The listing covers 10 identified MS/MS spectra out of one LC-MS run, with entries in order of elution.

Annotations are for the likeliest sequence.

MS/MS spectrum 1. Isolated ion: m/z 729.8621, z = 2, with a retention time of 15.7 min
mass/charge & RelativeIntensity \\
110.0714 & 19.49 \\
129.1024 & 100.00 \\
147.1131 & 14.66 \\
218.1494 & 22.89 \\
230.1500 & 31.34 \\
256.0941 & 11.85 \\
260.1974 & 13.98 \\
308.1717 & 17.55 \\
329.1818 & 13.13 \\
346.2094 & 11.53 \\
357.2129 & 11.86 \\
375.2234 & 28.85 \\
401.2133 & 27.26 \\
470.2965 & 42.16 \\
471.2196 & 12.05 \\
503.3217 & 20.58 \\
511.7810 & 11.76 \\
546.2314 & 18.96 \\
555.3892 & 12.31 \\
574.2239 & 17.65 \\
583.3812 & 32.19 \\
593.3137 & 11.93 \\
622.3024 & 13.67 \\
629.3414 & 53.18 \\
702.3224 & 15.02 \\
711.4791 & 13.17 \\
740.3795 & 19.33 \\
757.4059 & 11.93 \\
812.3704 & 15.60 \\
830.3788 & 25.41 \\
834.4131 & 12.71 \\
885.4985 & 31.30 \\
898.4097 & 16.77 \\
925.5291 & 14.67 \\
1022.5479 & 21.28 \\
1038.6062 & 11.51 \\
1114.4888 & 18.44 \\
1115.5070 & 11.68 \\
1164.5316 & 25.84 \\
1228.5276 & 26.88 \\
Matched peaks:
y1 +K 147.11
y2 +A 218.15
y3 +Q 346.21
y5 +PW 629.34
y6 +Q 757.41
y7 +K 885.50
y8 +H 1022.55
y8^2 511.78
y9^2 +Y 593.31
b5 574.22
b6 +K 702.32
b7 +Q 830.38
y1-H2O 129.10
y3-NH3 329.18
y6-NH3 740.38
b3-H2O 256.09
b7-H2O 812.37
a5 546.23
immonium H 110.07
Top hit: GTDYHKQPWQAK 99%

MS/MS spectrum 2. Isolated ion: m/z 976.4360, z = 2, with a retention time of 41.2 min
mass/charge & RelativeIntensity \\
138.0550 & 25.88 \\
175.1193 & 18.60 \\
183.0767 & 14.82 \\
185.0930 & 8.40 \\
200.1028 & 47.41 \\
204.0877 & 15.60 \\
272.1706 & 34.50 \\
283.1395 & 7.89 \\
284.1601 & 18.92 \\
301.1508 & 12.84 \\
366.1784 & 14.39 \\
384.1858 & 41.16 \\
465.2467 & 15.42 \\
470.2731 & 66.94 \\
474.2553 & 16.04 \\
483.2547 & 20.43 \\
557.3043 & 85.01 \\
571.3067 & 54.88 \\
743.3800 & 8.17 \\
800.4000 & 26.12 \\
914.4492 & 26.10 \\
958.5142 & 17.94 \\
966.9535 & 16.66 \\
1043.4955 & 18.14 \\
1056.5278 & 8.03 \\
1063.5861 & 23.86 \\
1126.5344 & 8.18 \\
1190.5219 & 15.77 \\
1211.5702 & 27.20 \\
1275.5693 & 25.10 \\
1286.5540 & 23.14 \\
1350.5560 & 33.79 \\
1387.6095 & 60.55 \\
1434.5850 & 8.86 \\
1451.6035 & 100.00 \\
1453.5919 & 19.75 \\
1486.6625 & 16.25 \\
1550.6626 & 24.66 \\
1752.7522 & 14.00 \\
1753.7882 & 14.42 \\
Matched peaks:
y1 +R 175.12
y2 +P 272.17
y4 +PT 470.27
y5 +S 557.30
y6 +W 743.38
y7 +G 800.40
y8 +N 914.45
y9 +E 1043.50
y10 +M[Oxidation] 1190.52
y11 +C[Carbamidomethyl] 1350.56
y12 +T 1451.60
y13 +V 1550.66
y15 +TT 1752.75
b2 +AQ 200.10
b3 +T 301.15
y10-CH4SO 1126.53
y11-CH4SO 1286.55
y12-CH4SO 1387.61
y12-NH3 1434.59
b2-NH3 183.08
b3-H2O 283.14
b4-H2O 384.19
b5-H2O 483.25
internal SP 185.09
Top hit: AQTTVTC[Carbamidomethyl]M[Oxidation]ENGWSPTPR 99%

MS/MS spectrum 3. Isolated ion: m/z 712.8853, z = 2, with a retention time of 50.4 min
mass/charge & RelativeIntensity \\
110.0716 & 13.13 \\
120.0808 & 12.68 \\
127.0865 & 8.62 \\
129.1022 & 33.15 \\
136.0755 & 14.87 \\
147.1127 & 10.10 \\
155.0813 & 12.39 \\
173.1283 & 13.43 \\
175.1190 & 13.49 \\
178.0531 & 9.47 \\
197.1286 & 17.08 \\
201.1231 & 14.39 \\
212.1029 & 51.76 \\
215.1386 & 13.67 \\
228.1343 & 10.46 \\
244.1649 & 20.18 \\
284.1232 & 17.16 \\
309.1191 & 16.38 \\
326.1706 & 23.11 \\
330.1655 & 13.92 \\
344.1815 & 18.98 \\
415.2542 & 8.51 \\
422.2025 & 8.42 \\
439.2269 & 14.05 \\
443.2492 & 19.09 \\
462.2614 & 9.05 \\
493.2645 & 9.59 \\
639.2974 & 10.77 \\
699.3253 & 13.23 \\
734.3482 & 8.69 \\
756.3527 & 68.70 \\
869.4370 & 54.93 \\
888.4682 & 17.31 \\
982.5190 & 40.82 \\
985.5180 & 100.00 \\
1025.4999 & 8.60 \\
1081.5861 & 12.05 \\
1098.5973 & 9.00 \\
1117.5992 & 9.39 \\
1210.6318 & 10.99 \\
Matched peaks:
y1 +R 175.12
y5 699.33
y6 +G 756.35
y7 +L 869.44
y8 +L 982.52
y9 +V 1081.59
y10 +E 1210.63
b2 +LT 215.14
b3 +E 344.18
b4 +V 443.25
b2-H2O 197.13
b3-H2O 326.17
a4 415.25
internal TEV 330.17
immonium H 110.07
Top hit: LTEVLLGHNSWR 99%
Probably mixed in: NPNLPPETVDSLK [z=2] - y1 147.11, b2 212.10, b4 439.23, y8 888.47, y9 985.52, y10 1098.60

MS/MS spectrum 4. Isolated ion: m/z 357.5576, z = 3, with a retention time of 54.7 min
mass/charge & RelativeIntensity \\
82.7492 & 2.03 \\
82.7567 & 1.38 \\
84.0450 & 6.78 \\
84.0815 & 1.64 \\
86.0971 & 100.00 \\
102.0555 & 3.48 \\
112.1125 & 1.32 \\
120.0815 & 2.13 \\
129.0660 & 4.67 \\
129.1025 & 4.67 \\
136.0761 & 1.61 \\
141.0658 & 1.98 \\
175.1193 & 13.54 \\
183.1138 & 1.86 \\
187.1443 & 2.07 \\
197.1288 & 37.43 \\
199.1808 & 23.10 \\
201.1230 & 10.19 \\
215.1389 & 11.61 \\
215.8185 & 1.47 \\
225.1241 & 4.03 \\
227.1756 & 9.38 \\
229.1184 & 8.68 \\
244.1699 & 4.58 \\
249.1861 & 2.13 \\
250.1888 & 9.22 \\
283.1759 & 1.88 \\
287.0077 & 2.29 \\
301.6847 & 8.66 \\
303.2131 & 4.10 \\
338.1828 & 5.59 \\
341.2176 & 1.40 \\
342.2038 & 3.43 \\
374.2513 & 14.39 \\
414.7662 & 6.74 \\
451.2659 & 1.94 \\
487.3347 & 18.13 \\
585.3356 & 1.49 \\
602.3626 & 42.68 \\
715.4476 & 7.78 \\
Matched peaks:
y1 +R 175.12
y2 +K 303.21
y3 +A 374.25
y4 +L 487.33
y4^2 244.17
y5 +D 602.36
y5^2 301.68
y6 +L 715.45
y7^2 +L 414.77
y5-NH3 585.34
b2-H2O 225.12
a1 102.06
a2 215.14
internal LL-CO 199.18
internal LD-CO 201.12
internal LL 227.18
internal LD 229.12
internal LLD 342.20
immonium E-H2O 84.05
immonium K-NH3 84.08
immonium L/I 86.10
Top hit: ELLLDLAKR 95%; or ELILDIAKR 5%
These differ only by I and L, which have the same mass.

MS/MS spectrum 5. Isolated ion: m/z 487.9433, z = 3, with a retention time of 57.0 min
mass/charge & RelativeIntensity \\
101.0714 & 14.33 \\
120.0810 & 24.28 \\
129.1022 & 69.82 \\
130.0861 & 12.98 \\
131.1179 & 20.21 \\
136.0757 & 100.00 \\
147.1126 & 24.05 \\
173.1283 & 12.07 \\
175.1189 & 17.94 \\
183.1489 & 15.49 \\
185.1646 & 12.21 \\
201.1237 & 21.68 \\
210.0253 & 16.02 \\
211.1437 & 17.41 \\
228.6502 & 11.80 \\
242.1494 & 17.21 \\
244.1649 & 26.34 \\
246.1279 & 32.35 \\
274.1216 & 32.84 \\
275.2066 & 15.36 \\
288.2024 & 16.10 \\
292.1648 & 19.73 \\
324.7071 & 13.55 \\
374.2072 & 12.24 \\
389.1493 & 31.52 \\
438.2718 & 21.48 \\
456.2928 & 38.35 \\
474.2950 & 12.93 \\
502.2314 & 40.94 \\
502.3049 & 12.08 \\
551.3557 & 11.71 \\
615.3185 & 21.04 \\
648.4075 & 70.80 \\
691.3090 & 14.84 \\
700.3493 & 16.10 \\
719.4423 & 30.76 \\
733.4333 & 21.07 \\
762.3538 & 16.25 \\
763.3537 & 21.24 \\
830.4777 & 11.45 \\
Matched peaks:
y1 +K 147.11
y2 +K 275.21
y3 +Y 438.27
y4 +L 551.36
y5 +P 648.41
y5^2 324.71
y6 +A 719.44
b2 +IC[Carbamidomethyl] 274.12
b4 +LD 502.23
b5 +L 615.32
y1-H2O 129.10
y1-NH3 130.09
y7-NH3 830.48
a2 246.13
internal PL-CO 183.15
internal PL 211.14
internal LQ 242.15
internal YK 292.16
internal PLY 374.21
internal C[Carbamidomethyl]LD 389.15
internal PLYK 502.30
immonium Q 101.07
immonium Y 136.08
Top hit: IC[Carbamidomethyl]LDLQAPLYKK 99%

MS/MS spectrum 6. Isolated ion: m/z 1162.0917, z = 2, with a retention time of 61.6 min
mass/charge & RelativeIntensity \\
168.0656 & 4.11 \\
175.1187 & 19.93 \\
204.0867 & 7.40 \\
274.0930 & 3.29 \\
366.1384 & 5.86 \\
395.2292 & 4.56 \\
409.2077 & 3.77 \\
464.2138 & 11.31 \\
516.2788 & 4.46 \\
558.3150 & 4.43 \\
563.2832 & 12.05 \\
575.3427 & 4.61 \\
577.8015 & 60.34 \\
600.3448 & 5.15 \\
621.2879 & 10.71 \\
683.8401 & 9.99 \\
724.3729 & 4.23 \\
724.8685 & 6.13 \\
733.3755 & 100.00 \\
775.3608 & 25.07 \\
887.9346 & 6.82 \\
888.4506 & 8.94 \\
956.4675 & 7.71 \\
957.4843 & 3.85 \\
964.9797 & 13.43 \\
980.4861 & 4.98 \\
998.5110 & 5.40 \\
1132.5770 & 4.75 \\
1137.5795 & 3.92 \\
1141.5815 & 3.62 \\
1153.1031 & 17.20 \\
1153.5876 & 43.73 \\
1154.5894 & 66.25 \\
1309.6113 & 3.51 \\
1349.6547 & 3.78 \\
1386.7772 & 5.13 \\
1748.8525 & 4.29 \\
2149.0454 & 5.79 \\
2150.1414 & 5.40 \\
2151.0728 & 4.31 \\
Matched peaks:
y1 +R 175.12
y4 +PFR 575.34
y9 1154.59
y11^2 +PD 683.84
y12^2 +V 733.38
y15^2 +PPD 887.93
y17^2 +PG 964.98
b4 395.23
b15^2 724.87
b17 +YH 1748.85
b20 +PFR 2149.05
y4-NH3 558.32
y9-NH3 1137.58
y11-NH3 1349.65
y12-H2O^2 724.37
y17-NH3^2 956.47
precursor-H2O^2 1153.10
precursor-NH3^2 1153.59
internal PPDV 409.21
internal PGPPD 464.21
internal PGPPDV 563.28
internal PPDVPD 621.29
Top hit: [Gln->pyro-Glu]-QLGLPGPPDVPDHAAYHPFRR 90%

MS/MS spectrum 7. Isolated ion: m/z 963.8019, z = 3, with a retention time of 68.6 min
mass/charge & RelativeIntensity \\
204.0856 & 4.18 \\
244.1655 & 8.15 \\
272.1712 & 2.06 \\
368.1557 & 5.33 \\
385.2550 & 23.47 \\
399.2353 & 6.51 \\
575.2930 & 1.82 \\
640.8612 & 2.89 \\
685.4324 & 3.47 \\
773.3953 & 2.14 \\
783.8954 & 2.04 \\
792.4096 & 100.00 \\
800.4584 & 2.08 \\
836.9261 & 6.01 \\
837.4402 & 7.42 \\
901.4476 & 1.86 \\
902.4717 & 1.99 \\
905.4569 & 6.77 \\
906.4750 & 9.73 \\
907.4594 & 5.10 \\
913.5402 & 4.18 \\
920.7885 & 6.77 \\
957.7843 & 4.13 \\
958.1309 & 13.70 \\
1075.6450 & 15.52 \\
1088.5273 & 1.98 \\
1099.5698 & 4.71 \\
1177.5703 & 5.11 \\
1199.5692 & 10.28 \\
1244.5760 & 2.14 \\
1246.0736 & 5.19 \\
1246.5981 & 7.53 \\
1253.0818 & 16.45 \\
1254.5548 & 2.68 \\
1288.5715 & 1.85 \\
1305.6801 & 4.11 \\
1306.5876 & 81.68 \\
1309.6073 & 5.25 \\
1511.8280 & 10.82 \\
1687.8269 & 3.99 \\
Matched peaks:
y2 +PR 272.17
y3 +I 385.26
y6 +LC[Carbamidomethyl]D 773.40
y8 +WE 1088.53
y12^2 792.41
y19^2 1246.07
y21^3 +LR 920.79
b3 +ELR 399.24
b10 1306.59
b14^2 901.45
b19^2 1253.08
b20^2 +I 1309.61
y12-NH3^2 783.90
b10-H2O 1288.57
b19-NH3^2 1244.58
precursor-H2O^3 957.78
precursor-NH3^3 958.13
Top hit: ELRPWC[Carbamidomethyl]FTTDPNKRWELC[Carbamidomethyl]DIPR 90%

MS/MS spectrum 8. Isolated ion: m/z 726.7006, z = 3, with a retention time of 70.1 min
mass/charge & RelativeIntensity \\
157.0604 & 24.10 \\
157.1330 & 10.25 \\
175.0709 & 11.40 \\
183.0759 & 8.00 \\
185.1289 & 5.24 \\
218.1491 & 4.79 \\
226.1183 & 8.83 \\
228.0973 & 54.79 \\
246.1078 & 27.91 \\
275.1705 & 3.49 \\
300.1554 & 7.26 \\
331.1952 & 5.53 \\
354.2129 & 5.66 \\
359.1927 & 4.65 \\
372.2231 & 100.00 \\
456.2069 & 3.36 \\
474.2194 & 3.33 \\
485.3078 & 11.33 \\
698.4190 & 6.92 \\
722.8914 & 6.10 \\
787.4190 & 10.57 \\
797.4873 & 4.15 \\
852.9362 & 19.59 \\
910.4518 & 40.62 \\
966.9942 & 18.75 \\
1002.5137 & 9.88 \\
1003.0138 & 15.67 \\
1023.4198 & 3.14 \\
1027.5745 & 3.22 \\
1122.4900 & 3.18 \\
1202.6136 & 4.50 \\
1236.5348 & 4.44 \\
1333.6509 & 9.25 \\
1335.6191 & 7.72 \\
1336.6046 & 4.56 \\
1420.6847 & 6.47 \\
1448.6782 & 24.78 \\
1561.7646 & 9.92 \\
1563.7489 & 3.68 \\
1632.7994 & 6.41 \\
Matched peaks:
y2 +AK 218.15
y3 +G 275.17
y4 +P 372.22
y5 +L 485.31
y7 +NV 698.42
y8 +V 797.49
y10 +TE 1027.57
y13^2 +NFR 722.89
y14^2 +E 787.42
y15^2 +M 852.94
y16^2 +D 910.45
y17^2 +L 966.99
y18^2 +A 1002.51
b2 +SS 175.07
b3 +A 246.11
b4 +L 359.19
b5 +D 474.22
y4-H2O 354.21
b2-H2O 157.06
b3-H2O 228.10
b5-H2O 456.21
a4 331.20
internal AL-CO 157.13
internal AL 185.13
internal PGA 226.12
internal ALD 300.16
y18^2 isotope 1003.01
Top hit: SSALDMENFRTEVNVLPGAK 99%

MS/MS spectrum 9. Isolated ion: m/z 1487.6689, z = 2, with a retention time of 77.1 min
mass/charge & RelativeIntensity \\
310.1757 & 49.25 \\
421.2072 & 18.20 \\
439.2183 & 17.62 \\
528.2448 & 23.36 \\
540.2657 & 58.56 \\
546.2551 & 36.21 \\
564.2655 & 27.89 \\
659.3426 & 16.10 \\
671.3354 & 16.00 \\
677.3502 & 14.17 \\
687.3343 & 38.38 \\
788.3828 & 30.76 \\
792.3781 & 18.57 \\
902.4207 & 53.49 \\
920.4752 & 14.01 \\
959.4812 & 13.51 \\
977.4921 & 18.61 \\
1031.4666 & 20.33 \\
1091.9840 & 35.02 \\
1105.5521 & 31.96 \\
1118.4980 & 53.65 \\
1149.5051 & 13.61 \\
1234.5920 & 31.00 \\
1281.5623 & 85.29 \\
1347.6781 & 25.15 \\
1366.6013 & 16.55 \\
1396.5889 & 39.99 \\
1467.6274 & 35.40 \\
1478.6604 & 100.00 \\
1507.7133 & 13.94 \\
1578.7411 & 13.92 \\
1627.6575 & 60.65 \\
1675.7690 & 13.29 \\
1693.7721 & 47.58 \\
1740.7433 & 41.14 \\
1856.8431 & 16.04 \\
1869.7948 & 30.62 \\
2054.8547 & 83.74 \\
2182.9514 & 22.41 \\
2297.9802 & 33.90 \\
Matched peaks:
y2 +YK 310.18
y3 +E 439.22
y4 +T 540.27
y5 +F 687.33
y6 +T 788.38
y7 +N 902.42
y8 +E 1031.47
y9 +S 1118.50
y10 +Y 1281.56
y11 +D 1396.59
y12 +A 1467.63
y13 +C[Carbamidomethyl] 1627.66
y14 +L 1740.74
y15 +E 1869.79
y17 +GQ 2054.85
y18 +K 2182.95
y18^2 1091.98
y19 +D 2297.98
y19^2 1149.51
y23^2 1366.60
b5 564.27
b6 +I 677.35
b7 +D 792.38
b8 +K 920.48
b9 +G 977.49
b10 +Q 1105.55
b11 +E 1234.59
b12 +L 1347.68
b13 +C[Carbamidomethyl] 1507.71
b14 +A 1578.74
b15 +D 1693.77
b16 +Y 1856.84
y3-H2O 421.21
b5-H2O 546.26
b6-H2O 659.34
b9-H2O 959.48
b15-H2O 1675.77
precursor-H2O^2 1478.66
Top hit: ELSSFIDKGQELC[Carbamidomethyl]ADYSENTFTEYK 99%

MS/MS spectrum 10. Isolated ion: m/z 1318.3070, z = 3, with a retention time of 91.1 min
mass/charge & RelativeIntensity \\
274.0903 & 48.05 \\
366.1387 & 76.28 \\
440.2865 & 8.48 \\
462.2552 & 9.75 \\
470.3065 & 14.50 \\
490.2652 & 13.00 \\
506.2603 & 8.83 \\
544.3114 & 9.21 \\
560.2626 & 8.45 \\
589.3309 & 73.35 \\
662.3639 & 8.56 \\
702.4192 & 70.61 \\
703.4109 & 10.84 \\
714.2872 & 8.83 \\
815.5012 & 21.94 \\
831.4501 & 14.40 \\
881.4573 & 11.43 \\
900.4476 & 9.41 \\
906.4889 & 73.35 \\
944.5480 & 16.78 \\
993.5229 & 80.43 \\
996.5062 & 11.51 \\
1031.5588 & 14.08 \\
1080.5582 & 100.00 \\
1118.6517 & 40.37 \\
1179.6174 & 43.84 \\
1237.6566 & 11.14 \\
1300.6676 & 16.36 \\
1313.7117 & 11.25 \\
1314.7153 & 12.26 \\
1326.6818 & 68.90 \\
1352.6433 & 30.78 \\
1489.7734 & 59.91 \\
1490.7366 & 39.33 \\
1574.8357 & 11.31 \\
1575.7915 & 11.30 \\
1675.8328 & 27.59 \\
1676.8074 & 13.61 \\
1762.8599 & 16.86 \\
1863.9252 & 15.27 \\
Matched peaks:
y4 462.26
y6 +SL 662.36
y8 +PF 906.49
y9 +S 993.52
y10 +S 1080.56
y11 +V 1179.62
y12 +F 1326.68
y13 +Y 1489.77
y14 +W 1675.83
y15 +S 1762.86
y16 +T 1863.93
b6 589.33
b7 +I 702.42
b8 +I 815.50
b9 +E 944.55
b10 +S 1031.56
Top hit: LYVAAAIIESPGGEM[Oxidation]EEAELTSWYFVSSPFSLDLSK 90%

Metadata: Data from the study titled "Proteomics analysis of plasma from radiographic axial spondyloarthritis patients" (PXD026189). This sample is of Homo sapiens origin. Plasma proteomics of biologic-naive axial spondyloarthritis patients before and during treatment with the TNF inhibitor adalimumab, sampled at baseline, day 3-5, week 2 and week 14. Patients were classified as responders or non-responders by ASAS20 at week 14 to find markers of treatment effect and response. Conditions of this sample: material: depleted plasma; treatment: adalimumab; clinical group: axial spondyloarthritis, non-responder. Digestion enzyme: trypsin. Mass spectrometer: Q Exactive HF.